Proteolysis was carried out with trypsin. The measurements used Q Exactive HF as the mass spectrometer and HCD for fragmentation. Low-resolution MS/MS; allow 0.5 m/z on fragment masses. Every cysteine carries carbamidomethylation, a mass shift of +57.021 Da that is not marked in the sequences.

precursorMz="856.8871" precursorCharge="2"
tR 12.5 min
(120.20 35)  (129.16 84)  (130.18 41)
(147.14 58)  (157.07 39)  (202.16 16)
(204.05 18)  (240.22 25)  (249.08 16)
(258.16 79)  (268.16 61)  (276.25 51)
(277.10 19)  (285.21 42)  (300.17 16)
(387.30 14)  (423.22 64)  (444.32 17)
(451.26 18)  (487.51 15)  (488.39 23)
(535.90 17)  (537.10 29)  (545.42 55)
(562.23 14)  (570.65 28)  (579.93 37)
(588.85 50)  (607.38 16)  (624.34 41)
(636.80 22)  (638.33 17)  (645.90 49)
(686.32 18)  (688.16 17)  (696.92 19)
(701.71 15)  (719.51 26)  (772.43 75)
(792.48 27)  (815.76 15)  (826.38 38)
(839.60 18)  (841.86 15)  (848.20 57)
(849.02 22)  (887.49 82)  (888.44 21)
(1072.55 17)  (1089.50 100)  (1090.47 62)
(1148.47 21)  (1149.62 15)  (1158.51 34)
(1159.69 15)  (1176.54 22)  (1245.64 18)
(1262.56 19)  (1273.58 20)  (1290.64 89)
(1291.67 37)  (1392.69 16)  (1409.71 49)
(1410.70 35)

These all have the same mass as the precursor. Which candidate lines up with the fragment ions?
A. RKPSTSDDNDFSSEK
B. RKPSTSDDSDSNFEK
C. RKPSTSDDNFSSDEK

It's B: RKPSTSDDSDSNFEK.

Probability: 0.99
Ion assignments: immonium F 120.20 | a_1+ 129.16 | y_1+ 147.14 | y_2-H2O+ 258.16 | b_2-NH3+ 268.16 | y_2+ 276.25 | b_2+ 285.21 | y_3+ 423.22 | b_8++ 444.32 | b_4-H2O+ 451.26 | b_10++ 545.42 | b_11++ 588.85 | y_5-NH3+ 607.38 | y_5+ 624.34 | b_12++ 645.90 | b_13++ 719.51 | b_7+ 772.43 | y_7+ 826.38 | precursor-H2O++ 848.20 | b_8+ 887.49 | b_8+ isotope 888.44 | b_10-NH3+ 1072.55 | b_10+ 1089.50 | b_10+ isotope 1090.47 | b_11-H2O+ 1158.51 | b_11-H2O+ isotope 1159.69 | b_11+ 1176.54 | a_12+ 1262.56 | b_12-NH3+ 1273.58 | b_12+ 1290.64 | b_12+ isotope 1291.67